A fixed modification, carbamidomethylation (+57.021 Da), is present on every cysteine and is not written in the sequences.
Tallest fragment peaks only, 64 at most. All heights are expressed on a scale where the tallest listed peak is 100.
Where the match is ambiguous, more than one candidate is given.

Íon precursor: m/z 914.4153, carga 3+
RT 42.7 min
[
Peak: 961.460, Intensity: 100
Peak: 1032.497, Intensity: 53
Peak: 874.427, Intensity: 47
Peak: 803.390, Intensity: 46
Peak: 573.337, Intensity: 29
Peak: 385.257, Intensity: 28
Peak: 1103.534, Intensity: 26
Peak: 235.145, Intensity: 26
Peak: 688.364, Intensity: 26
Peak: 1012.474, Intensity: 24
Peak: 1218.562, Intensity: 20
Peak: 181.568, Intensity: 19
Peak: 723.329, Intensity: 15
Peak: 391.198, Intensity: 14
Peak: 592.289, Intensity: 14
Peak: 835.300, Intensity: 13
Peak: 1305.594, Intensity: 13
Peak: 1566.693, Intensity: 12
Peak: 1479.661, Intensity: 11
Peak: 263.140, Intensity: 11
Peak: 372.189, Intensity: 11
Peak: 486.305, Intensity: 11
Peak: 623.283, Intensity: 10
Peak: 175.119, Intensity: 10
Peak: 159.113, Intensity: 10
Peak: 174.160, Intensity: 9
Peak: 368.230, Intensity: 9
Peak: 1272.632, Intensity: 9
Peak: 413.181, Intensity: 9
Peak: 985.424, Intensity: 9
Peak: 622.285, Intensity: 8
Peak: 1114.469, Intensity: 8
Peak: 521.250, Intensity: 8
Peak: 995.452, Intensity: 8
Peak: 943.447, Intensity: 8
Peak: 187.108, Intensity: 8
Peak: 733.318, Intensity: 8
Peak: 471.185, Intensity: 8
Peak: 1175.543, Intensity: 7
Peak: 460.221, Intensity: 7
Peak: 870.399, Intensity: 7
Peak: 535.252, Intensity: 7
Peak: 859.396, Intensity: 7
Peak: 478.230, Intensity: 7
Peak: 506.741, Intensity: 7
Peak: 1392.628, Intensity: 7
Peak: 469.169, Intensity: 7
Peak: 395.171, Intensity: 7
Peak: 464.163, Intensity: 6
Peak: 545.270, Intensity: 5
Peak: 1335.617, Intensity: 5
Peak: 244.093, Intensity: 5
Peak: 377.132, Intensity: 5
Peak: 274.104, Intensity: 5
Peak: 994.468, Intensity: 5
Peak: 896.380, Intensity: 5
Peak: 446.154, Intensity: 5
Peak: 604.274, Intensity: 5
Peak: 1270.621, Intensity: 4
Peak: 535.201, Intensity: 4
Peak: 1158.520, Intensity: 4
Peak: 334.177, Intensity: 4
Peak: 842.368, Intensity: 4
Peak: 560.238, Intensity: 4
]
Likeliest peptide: YVQSYSNK[+42.0106]YSSSSDAASADDSTPLR (prob. 99%)
Precursor error: +5.1 ppm | Share of listed intensity explained: 73% | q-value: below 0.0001 | From protein: Alpha-1,2-mannosyltransferase MNN2 (MNN2, P38069) | Location: 47-71 | Taxon: Saccharomyces cerevisiae
Assigned peaks: 961.46 (y9+); 1032.50 (y10+); 874.43 (y8+); 803.39 (y7+); 573.34 (y5+); 385.26 (y3+); 1103.53 (y11+); 235.15 (a2+); 688.36 (y6+); 1012.47 (b8+); 1218.56 (y12+); 391.20 (b3+); 1305.59 (y13+); 1566.69 (y16+); 1479.66 (y15+); 263.14 (b2+); 372.19 (SNK[+42.0106] internal); 486.31 (y4+); 623.28 (b5-H2O+); 175.12 (y1+); 368.23 (y3-NH3+); 995.45 (b8-NH3+); 943.45 (y9-H2O+); 1175.54 (b9+); 460.22 (b4-H2O+); 535.25 (YSNK[+42.0106] internal); 478.23 (b4+); 506.74 (b8++); 1392.63 (y14+); 377.13 (SSSD internal); 274.10 (SDA internal); 994.47 (b8-H2O+); 1158.52 (b9-NH3+); 334.18 (K[+42.0106]Y internal); 842.37 (b7+)

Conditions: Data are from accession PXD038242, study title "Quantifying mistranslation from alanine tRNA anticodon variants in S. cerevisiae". Organism of origin: Saccharomyces cerevisiae. The sample: material: cells; medium: medium lacking leucine and uracil. The protease here was trypsin. MS instrument: Orbitrap Eclipse | fragmentation: HCD.